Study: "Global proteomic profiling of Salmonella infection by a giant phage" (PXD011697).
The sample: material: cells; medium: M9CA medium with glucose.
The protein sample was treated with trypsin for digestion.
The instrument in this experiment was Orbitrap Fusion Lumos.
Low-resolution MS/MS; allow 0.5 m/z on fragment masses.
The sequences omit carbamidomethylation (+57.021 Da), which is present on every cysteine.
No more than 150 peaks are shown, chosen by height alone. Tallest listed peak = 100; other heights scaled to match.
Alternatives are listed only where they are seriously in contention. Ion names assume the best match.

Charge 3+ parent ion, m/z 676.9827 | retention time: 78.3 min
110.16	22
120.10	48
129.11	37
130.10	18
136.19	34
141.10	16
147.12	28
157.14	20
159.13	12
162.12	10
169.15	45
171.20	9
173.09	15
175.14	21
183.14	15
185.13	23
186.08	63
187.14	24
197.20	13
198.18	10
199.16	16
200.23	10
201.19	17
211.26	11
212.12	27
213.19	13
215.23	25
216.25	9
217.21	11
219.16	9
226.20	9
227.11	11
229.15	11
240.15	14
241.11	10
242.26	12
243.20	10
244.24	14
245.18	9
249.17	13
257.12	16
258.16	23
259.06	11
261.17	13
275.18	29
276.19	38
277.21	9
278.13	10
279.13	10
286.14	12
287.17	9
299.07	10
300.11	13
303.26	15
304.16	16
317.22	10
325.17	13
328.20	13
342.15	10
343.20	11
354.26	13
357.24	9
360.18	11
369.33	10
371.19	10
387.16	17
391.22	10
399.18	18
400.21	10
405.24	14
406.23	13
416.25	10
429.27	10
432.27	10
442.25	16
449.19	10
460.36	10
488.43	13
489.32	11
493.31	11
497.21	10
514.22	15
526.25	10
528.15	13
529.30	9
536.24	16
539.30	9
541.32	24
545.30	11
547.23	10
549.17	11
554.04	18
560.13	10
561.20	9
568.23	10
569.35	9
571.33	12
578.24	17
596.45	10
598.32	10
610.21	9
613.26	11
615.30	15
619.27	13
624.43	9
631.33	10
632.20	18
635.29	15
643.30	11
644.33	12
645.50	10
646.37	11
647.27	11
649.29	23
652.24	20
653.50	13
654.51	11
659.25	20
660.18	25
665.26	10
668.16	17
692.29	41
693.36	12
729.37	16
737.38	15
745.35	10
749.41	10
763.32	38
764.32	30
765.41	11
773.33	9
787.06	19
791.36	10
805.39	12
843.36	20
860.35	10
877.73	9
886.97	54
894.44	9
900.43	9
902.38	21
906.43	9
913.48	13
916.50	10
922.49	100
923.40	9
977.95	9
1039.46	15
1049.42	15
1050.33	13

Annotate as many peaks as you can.
| m/z | ion |
|---|---|
| 120.10 | F immonium |
| 129.11 | y1-H2O |
| 147.12 | y1 |
| 186.08 | b2 |
| 257.12 | b3 |
| 258.16 | y2-H2O |
| 276.19 | y2 |
| 405.24 | y3 |
| 536.24 | y4 |
| 631.33 | y5-H2O |
| 649.29 | y5 |
| 729.37 | y11 2+ |
| 764.32 | y6 |
| 765.41 | y6 iso1 |
| 787.06 | y12 2+ |
| 843.36 | y13 2+ |
| 886.97 | y14 2+ |
| 922.49 | y15 2+ |
| 1039.46 | y8 |

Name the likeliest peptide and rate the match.
#1 GQASLDRFDFQDLMEEK, probability 99%

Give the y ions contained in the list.
y1, y2, y3, y4, y5, y6, y8, y11, y12, y13, y14 and y15.